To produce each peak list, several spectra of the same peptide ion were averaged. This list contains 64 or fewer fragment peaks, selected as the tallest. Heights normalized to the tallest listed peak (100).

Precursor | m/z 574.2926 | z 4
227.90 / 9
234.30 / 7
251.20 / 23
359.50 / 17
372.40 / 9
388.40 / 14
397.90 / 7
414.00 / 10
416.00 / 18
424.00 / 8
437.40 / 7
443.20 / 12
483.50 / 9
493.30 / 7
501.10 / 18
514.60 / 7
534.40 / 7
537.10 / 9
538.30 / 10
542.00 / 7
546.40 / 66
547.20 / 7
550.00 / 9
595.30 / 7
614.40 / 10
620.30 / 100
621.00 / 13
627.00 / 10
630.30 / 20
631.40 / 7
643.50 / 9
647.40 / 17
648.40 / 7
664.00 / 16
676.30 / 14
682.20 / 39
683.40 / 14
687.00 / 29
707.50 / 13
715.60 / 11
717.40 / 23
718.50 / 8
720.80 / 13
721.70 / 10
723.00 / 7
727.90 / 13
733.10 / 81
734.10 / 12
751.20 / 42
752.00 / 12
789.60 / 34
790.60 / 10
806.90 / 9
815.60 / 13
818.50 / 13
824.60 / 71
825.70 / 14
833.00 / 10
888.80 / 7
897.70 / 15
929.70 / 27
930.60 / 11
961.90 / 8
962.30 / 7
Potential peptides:
#1 IHGEPLFSSHMLDLSEEPKK: 99%
Formula: C102H160N26O32S | Monoisotopic mass: 2293.1413 Da | Protein: Fructose-bisphosphate aldolase (fba1, P36580) | Organism: Schizosaccharomyces pombe | Order not shown by the fragments: I1-H2, G3-E4, M11-D13, P18-K20
Ions assigned: 251.20 is b2, 372.40 is y3, 416.00 is y7^2, 534.40 is b5, 595.30 is y10^2, 620.30 is y16^3, 630.30 is y5, 631.40 is y5 13C, 647.40 is b6, 648.40 is b6 13C, 664.00 is y11^2, 682.20 is y18^3, 707.50 is y12^2, 717.40 is y6, 718.50 is y6 13C, 733.10 is b13^2, 751.20 is y13^2, 789.60 is b14^2, 824.60 is y14^2, 833.00 is b15^2, 897.70 is b16^2, 929.70 is y16^2, 961.90 is b17^2

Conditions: Organism of origin: Schizosaccharomyces pombe. Fragmentation | CID. Fragment m/z values are accurate only to about 0.5.